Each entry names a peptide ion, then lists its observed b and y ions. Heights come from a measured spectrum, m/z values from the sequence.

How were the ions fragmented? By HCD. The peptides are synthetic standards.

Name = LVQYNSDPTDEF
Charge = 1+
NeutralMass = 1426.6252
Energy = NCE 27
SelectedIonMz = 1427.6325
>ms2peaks
- 608.256=100 <y5>
- 341.218=36 <b3>
- 820.384=23 <b7>
- 504.282=10 <b4>
- 723.283=10 <y6>
- 618.325=8 <b5>
- 1087.422=8 <y9>
- 213.160=7 <b2>
- 705.357=5 <b6>
- 924.358=5 <y8>
- 1262.554=5 <b11>
- 1215.480=4 <y10>
- 810.315=3 <y7>
- 1018.484=3 <b9>
- 1133.511=3 <b10>
- 410.156=2 <y3>
- 511.203=2 <y4>
- 295.129=1 <y2>

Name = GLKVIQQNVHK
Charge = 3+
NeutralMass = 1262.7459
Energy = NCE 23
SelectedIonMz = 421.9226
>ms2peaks
- 547.327=100 <y9++>
- 483.280=36 <y8++>
- 625.342=27 <y5>
- 497.283=24 <y4>
- 511.360=24 <b5>
- 398.276=21 <b4>
- 433.746=15 <y7++>
- 147.113=12 <y1>
- 171.113=11 <b2>
- 383.240=11 <y3>
- 559.327=11 <b10++>
- 639.419=11 <b6>
- 284.172=10 <y2>
- 320.213=10 <b6++>
- 377.204=8 <y6++>
- 753.400=8 <y6>
- 384.242=6 <b7++>
- 299.208=4 <b3>
- 313.174=3 <y5++>
- 767.477=3 <b7>
- 866.484=3 <y7>
- 980.589=3 <b9>
- 249.145=2 <y4++>
- 441.264=2 <b8++>
- 881.520=2 <b8>
- 490.798=1 <b9++>

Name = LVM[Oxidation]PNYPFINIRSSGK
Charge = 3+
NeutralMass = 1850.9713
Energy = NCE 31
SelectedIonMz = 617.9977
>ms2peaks
- 746.899=100 <y13++>
- 1118.632=77 <y10>
- 559.819=49 <y10++>
- 213.160=35 <b2>
- 360.195=29 <b3>
- 641.351=25 <y11++>
- 761.426=22 <y7>
- 820.417=19 <y14++>
- 698.373=12 <y12++>
- 874.510=12 <y8>
- 1281.695=12 <y11>
- 1021.579=11 <y9>
- 534.299=6 <y5>
- 647.383=6 <y6>
- 511.293=5 <y9++>
- 734.354=5 <b6>
- 147.113=2 <y1>
- 204.134=2 <y2>
- 381.217=2 <y7++>
- 437.759=1 <y8++>
- 737.897=1 <b12++>
- 1395.738=1 <y12>

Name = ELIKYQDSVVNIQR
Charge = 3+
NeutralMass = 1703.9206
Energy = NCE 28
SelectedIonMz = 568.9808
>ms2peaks
- 629.373=100 <y5>
- 530.305=76 <y4>
- 731.904=17 <y12++>
- 416.262=16 <y3>
- 728.441=16 <y6>
- 303.178=11 <y2>
- 1058.559=11 <y9>
- 315.190=10 <y5++>
- 675.362=10 <y11++>
- 977.494=9 <b8>
- 243.134=7 <b2>
- 815.473=7 <y7>
- 1076.562=7 <b9>
- 175.119=5 <y1>
- 930.500=5 <y8>
- 489.251=3 <b8++>
- 890.462=3 <b7>
- 1221.622=3 <y10>
- 265.656=2 <y4++>
- 529.783=2 <y9++>
- 647.376=2 <b5>
- 364.724=1 <y6++>
- 788.446=1 <y13++>

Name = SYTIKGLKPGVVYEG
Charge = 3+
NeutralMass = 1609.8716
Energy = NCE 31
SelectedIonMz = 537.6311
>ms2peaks
- 352.150=100 <b3>
- 251.103=96 <b2>
- 763.435=78 <b7>
- 622.374=67 <b12++>
- 703.906=47 <b13++>
- 205.082=36 <y2>
- 650.351=29 <b6>
- 465.234=24 <b4>
- 891.530=24 <b8>
- 768.427=22 <b14++>
- 368.145=18 <y3>
- 680.895=16 <y13++>
- 572.840=13 <b11++>
- 573.830=13 <y11++>
- 593.329=11 <b5>
- 1144.672=11 <b11>

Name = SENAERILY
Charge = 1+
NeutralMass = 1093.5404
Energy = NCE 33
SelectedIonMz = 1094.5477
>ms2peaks
- 878.473=100 <y7>
- 687.306=96 <b6>
- 564.350=73 <y4>
- 913.474=61 <b8>
- 402.162=40 <b4>
- 531.205=29 <b5>
- 800.390=28 <b7>
- 331.125=27 <b3>
- 764.430=16 <y6>
- 217.082=15 <b2>
- 693.393=8 <y5>
- 295.165=6 <y2>

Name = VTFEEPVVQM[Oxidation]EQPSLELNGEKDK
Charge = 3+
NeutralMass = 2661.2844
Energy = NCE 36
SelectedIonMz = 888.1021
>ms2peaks
- 1229.637=100 <y11>
- 201.123=31 <b2>
- 690.342=28 <y6>
- 803.426=28 <y7>
- 576.299=25 <y5>
- 932.468=23 <y8>
- 1029.525=15 <b9>
- 390.235=14 <y3>
- 1029.015=14 <y18++>
- 477.234=12 <b4>
- 615.322=11 <y11++>
- 1045.552=10 <y9>
- 1132.584=10 <y10>
- 262.140=9 <y2>
- 1486.738=9 <y13>
- 147.113=8 <y1>
- 606.277=6 <b5>
- 802.398=6 <b7>
- 1357.696=5 <y12>
- 519.277=4 <y4>
- 901.467=4 <b8>
- 1633.774=4 <y14>

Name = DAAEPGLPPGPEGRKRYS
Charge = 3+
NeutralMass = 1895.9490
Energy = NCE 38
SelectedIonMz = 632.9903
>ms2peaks
- 755.910=100 <y14++>
- 622.331=97 <y11++>
- 187.071=59 <b2>
- 258.108=35 <b3>
- 573.804=23 <y10++>
- 707.383=14 <y13++>
- 387.151=5 <b4>
- 678.873=5 <y12++>
- 525.278=4 <y9++>
- 766.432=4 <y6>
- 1146.601=4 <y10>
- 820.431=3 <y15++>
- 855.950=3 <y16++>
- 383.720=2 <y6++>
- 553.309=2 <y4>
- 1243.654=2 <y11>
- 425.214=1 <y3>
- 1049.549=1 <y9>

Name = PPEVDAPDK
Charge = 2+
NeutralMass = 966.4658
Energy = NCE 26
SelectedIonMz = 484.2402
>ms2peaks
- 435.714=100 <y8++>
- 870.420=50 <y8>
- 430.230=34 <y4>
- 538.251=31 <b5>
- 821.368=24 <b8>
- 147.113=17 <y1>
- 609.288=16 <b6>
- 359.193=14 <y3>
- 773.368=12 <y7>
- 644.325=11 <y6>
- 545.257=5 <y5>
- 262.140=4 <y2>
- 324.155=4 <b3>
- 423.224=4 <b4>
- 195.113=3 <b2>

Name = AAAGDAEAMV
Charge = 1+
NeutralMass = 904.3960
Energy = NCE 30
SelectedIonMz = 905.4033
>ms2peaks
- 586.247=100 <b7>
- 657.284=76 <b8>
- 386.167=62 <b5>
- 457.204=46 <b6>
- 249.127=22 <y2>
- 143.081=17 <b2>
- 214.119=17 <b3>
- 271.140=12 <b4>
- 788.324=10 <b9>

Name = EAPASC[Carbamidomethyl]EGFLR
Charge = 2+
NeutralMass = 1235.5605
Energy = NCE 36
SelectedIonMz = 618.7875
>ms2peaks
- 868.398=100 <y7>
- 939.435=72 <y8>
- 1036.488=32 <y9>
- 781.366=30 <y6>
- 492.293=29 <y4>
- 518.748=26 <y9++>
- 621.336=20 <y5>
- 175.119=15 <y1>
- 201.087=5 <b2>
- 288.203=5 <y2>
- 435.271=3 <y3>
- 298.140=2 <b3>
- 391.187=2 <y6++>

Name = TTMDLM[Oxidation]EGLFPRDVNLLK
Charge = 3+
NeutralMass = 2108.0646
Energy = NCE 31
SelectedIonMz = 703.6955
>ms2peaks
- 888.472=100 <y15++>
- 203.103=97 <b2>
- 953.992=91 <y16++>
- 774.416=54 <y13++>
- 830.958=49 <y14++>
- 147.113=45 <y1>
- 700.898=43 <y12++>
- 636.377=41 <y11++>
- 260.197=39 <y2>
- 551.324=17 <y9++>
- 586.392=17 <y5>
- 449.170=16 <b4>
- 1101.641=9 <y9>
- 373.281=8 <y3>
- 477.790=8 <y8++>
- 1004.516=7 <y17++>
- 1271.747=7 <y11>
- 487.324=6 <y4>
- 1400.790=6 <y12>
- 244.166=2 <y4++>
- 334.143=2 <b3>